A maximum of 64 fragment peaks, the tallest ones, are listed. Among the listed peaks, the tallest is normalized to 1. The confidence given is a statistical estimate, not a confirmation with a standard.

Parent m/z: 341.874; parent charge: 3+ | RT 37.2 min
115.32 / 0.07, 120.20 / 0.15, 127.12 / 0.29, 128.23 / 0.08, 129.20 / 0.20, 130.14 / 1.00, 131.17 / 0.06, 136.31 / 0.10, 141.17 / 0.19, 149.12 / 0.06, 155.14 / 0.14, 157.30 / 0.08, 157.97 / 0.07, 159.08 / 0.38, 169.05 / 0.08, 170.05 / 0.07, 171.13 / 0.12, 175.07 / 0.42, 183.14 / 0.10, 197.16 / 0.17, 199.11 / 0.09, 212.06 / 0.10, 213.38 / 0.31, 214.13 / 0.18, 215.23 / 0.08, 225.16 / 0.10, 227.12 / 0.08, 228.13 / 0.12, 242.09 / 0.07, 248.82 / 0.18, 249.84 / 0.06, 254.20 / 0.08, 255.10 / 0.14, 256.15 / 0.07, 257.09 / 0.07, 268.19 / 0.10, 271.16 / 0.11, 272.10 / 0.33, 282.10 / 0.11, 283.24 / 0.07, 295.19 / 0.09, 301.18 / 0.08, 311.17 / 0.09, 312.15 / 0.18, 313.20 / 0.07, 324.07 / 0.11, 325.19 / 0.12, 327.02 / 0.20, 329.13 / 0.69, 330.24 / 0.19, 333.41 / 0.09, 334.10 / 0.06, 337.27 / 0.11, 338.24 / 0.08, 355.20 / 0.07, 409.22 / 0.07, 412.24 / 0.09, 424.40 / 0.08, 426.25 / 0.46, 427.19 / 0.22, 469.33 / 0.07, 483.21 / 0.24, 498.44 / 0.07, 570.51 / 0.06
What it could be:
1) KLLWGPGPR [high]
Modified residues: none; Formula: C49H78N14O10; Theoretical neutral mass: 1022.6025 Da; Intensity explained: 35%; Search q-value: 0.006; Measured neutral mass: 1022.600 Da; Order not fixed by the main ion series: K1-L3
Ion assignments: 159.08 [immonium W]; 175.07 [y1]; 213.38 [y4++]; 255.10 [y2-NH3]; 271.16 [b4++]; 272.10 [y2]; 311.17 [y3-H2O]; 312.15 [y3-NH3]; 329.13 [y3]; 355.20 [b3]; 426.25 [y4]; 483.21 [y5]

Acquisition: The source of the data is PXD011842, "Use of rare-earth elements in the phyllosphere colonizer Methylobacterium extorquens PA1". The sample material stems from Methylorubrum extorquens PA1. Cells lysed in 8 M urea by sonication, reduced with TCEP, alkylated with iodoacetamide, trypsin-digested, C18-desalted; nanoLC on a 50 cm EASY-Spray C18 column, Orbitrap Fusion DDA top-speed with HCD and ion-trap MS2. Conditions of this sample: strain: PA1; material: bacterial cells; setting: in planta (Arabidopsis thaliana phyllosphere). The proteins underwent trypsin digestion. Mass spectrometer Orbitrap Fusion, fragmentation HCD. The fragment scans are low resolution (about ±0.5 m/z).